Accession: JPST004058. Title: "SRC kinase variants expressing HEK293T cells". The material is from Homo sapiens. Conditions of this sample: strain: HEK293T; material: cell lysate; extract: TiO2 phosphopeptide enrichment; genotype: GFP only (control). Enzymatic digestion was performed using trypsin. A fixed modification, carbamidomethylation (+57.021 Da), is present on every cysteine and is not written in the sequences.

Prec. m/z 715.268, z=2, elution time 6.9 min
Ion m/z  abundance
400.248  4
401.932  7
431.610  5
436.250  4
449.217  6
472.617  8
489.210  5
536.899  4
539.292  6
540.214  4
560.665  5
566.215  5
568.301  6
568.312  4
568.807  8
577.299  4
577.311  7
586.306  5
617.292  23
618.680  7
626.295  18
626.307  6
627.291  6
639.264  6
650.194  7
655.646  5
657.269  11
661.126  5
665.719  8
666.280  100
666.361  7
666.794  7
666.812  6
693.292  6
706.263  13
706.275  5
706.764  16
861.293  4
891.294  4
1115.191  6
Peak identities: none
Potential peptides: no peptide assigned
Measured neutral mass: 1428.521 Da